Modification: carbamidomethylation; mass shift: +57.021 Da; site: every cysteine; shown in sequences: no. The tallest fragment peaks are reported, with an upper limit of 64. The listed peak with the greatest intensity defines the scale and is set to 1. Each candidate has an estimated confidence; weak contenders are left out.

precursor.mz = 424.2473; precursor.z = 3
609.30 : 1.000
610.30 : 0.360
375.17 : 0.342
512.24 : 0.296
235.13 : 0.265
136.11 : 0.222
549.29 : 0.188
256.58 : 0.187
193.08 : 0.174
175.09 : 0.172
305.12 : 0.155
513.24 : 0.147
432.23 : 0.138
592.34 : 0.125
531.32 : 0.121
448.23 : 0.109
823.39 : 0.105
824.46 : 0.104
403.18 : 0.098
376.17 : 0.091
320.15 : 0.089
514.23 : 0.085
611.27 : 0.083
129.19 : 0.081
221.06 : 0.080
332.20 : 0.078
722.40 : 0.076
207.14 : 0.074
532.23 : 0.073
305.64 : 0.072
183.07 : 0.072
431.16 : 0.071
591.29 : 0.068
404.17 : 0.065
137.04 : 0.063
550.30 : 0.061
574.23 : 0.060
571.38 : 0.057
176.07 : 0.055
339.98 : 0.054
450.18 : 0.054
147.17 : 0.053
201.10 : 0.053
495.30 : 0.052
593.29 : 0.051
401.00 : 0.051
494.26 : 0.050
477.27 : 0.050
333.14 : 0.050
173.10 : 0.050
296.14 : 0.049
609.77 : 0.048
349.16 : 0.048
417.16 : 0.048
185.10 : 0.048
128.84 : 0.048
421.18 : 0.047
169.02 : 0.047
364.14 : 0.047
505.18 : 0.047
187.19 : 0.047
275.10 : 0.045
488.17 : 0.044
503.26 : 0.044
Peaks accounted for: 175.09 y1, 375.17 y3, 512.24 y4, 256.58 y4++, 609.30 y5, 305.12 y5++, 722.40 y6, 823.39 y7, 349.16 b3, 448.23 b4, 549.29 b5, 494.26 y4-H2O, 403.18 y7-H2O++, 169.02 b2-NH3, 431.16 b4-NH3, 136.11 immonium Y, 376.17 y3 iso1, 550.30 b5 iso1
Top candidate: KGYVTIPHSLR - confident
Intensity explained: 47% | Bonds covered: 7 of 10 | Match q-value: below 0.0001 | Protein's organism: Trichodesmium erythraeum | Neutral mass: 1269.720 Da

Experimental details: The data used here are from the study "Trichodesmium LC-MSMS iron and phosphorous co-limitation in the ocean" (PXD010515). Species sampled: Trichodesmium erythraeum IMS101. Sample details: strain: IMS101. Digestion: trypsin. The data come from Orbitrap Fusion. Fragment masses are of low resolution, good to about 0.5 m/z.